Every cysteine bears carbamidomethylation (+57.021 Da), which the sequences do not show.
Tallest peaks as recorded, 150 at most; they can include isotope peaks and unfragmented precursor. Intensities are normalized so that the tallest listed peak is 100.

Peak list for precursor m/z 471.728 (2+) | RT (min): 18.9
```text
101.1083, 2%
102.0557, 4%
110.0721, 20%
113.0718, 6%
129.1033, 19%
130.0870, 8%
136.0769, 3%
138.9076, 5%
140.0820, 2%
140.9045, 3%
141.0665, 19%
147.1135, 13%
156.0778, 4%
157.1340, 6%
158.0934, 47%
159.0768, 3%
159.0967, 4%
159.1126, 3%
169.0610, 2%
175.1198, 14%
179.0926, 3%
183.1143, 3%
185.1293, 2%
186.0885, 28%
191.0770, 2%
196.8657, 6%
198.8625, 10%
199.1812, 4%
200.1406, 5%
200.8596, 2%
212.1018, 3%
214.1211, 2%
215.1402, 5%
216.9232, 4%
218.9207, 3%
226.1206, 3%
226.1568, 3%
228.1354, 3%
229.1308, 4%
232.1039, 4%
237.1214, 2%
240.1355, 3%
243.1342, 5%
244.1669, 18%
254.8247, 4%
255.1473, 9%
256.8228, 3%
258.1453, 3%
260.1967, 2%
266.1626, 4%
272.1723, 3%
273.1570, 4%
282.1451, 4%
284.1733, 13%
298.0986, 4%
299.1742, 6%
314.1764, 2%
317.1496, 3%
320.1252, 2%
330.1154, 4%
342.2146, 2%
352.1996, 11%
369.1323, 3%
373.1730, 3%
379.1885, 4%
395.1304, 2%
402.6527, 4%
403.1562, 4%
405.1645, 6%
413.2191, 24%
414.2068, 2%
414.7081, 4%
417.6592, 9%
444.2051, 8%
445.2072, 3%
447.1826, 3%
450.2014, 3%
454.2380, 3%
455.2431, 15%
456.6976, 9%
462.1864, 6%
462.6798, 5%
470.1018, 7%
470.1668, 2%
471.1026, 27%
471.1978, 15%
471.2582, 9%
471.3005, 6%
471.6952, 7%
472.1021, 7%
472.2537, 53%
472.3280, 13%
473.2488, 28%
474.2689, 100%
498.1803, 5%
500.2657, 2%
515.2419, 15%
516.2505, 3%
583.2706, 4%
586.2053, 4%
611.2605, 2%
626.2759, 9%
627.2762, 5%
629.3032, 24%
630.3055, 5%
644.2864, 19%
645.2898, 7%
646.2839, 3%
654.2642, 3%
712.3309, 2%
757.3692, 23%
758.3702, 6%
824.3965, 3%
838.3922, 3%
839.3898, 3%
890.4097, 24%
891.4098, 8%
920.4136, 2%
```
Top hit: NALEACHK (confidence 99%)
Chemical formula: C38H63N13O13S
Matched intensity: 29%
Bonds covered: 7 of 7
Source protein: S-(hydroxymethyl)glutathione dehydrogenase (FDH3, A0A1D8PU61)
Observed mass: 941.441 Da
Order taken from the database: none
Peaks accounted for: 101.1083 (imm(K)), 102.0557 (imm(E)), 110.0721 (imm(H)), 129.1033 (y1-H2O+), 130.0870 (y1-NH3+), 147.1135 (y1+), 158.0934 (a2+), 159.0967 (a2+ isotope), 169.0610 (b2-NH3+), 186.0885 (b2+), 266.1626 (y2-H2O+), 282.1451 (b3-NH3+), 284.1733 (y2+), 299.1742 (b3+), 379.1885 (y6++), 414.7081 (y7++), 444.2051 (y3+), 445.2072 (y3+ isotope), 498.1803 (int(EACH)), 515.2419 (y4+), 626.2759 (y5-H2O+), 627.2762 (y5-H2O+ isotope), 644.2864 (y5+), 645.2898 (y5+ isotope), 757.3692 (y6+), 758.3702 (y6+ isotope)

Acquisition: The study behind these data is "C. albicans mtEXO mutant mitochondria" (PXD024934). This one is from Candida albicans. Sample details: material: isolated mitochondria; extract: FASP trypsin digest. The sample was digested using trypsin. Fragment spectra were generated by HCD and measured on LTQ Orbitrap Elite.